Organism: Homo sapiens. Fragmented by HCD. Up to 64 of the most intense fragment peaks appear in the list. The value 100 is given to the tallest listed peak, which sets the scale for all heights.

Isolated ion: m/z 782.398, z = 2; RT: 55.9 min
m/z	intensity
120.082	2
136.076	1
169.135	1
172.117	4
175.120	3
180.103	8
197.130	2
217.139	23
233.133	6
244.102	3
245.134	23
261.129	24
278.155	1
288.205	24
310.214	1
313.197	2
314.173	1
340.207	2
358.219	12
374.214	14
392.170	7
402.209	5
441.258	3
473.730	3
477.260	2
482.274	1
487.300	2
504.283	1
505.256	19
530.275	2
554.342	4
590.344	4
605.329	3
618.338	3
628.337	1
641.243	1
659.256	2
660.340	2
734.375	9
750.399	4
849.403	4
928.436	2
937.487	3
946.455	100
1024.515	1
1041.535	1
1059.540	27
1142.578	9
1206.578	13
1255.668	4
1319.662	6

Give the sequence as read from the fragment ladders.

Charge 2+ and m/z 782.398 put the neutral mass of the precursor at 1562.781 Da.

Series: y; read from: C-terminus; start: water plus a proton (19.018):
y1 175.120: +156.102 = R
y2 288.205: +113.085 = L/I
y4 504.283: +216.078 = tentatively D + T, or E + S, order unknown
y5 605.329: +101.046 = T
y6 734.375: +129.046 = E
y7 849.403: +115.028 = D
y8 946.455: +97.052 = P
y9 1059.540: +113.085 = L/I
y10 1206.578: +147.038 = M(+15.99)
y11 1319.662: +113.084 = L/I
From the last y ion to the intact peptide (MH+): 244.13 = tentatively F + P, or L/I + M, order unknown

Take a proton (1.007) as the start and read the b series from the N-terminus:
b2 245.134: +244.127 = tentatively F + P, or L/I + M, order unknown
b3 358.219: +113.085 = L/I
b4 505.256: +147.037 = M(+15.99)
b5 618.338: +113.082 = L/I

So far the sequence reads (244.127 Da)LM(+15.99)LPDET(216.078 Da)LR, with masses in place of the unread parts. L is written for L/I.

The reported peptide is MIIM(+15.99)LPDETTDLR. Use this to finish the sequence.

244.127 Da is MI, whose residues add up to 244.125.
216.078 Da is TD, whose residues add up to 216.075.
Total: 1562.768 Da calculated, 1562.781 Da from the precursor.

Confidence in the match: 0.99
Fragment ions:
175.120  y1
217.139  a2
233.133  internal-IM(+15.99)-CO
245.134  b2
261.129  internal-IM(+15.99)
288.205  y2
340.207  b3-H2O
358.219  b3
374.214  internal-IIM(+15.99)
441.258  b4-CH4SO
473.730  y8++
477.260  a4
487.300  internal-IIM(+15.99)L
504.283  y4
505.256  b4
530.275  y9++
554.342  b5-CH4SO
590.344  a5
605.329  y5
618.338  b5
628.337  y11-CH4SO++
659.256  internal-PDETTD
660.340  y11++
734.375  y6
750.399  p-CH4SO++
849.403  y7
928.436  y8-H2O
946.455  y8
1041.535  y9-H2O
1059.540  y9
1142.578  y10-CH4SO
1206.578  y10
1255.668  y11-CH4SO
1319.662  y11